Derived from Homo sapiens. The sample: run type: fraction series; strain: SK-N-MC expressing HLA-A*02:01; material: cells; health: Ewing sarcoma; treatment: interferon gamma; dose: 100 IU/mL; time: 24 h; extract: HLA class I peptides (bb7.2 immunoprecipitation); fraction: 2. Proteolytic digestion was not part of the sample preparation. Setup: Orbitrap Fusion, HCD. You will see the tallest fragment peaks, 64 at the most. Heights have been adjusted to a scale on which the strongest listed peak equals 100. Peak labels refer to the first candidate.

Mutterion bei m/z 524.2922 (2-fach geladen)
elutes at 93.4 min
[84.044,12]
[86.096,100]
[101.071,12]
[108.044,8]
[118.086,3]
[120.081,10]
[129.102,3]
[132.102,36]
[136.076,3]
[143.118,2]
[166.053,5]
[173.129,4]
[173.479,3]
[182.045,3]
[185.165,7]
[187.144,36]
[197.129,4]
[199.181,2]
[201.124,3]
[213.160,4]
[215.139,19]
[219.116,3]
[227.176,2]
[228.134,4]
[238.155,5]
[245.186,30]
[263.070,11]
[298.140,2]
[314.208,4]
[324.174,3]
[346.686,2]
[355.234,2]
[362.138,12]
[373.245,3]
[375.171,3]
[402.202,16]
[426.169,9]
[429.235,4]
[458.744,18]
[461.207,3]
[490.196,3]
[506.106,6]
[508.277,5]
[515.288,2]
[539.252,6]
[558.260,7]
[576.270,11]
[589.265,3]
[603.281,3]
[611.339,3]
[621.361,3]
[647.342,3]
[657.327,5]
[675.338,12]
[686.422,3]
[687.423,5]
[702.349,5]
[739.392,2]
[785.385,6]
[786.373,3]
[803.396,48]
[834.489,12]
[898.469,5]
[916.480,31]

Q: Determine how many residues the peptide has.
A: A total of 9 residues.

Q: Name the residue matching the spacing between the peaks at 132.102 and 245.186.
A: Taking the difference yields 113.084, in agreement with leucine or isoleucine (L/I), residue mass 113.084.

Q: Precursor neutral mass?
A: From (m/z − 1.00728) × 2 we get 1046.570 Da.

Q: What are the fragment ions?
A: y1 +L 132.102, y2 +L 245.186, y3 +Q 373.245, b2 +TL 215.139, b3 +V 314.208, b4 +D 429.235, b5 +M(ox) 576.270, b6 +V 675.338, b7 +Q 803.396, b8 +L 916.480, y2-18 227.176, y3-18 355.234, b2-18 197.129, b5-18 558.260, b6-64 611.339, b6-18 657.327, b7-18 785.385, b7-17 786.373, b8-18 898.469, a2 187.144, a6 647.342, prec-18^2 515.288, int. LV-28 185.165, int. LV 213.160, int. VQ 228.134, int. DM(ox) 263.070, int. VDM(ox) 362.138, int. M(ox)VQ 375.171, int. VDM(ox)V 461.207, int. DM(ox)VQ 490.196, immonium Q-17 84.044, immonium L/I 86.096, immonium Q 101.071

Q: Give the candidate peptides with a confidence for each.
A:
* TLVDM(ox)VQLL | near certain, 99%

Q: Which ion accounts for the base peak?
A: m/z 86.096, ion immonium L/I, the immonium ion of leucine or isoleucine.

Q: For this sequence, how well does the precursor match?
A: The computed m/z is 524.2914; the error is therefore +1.6 ppm.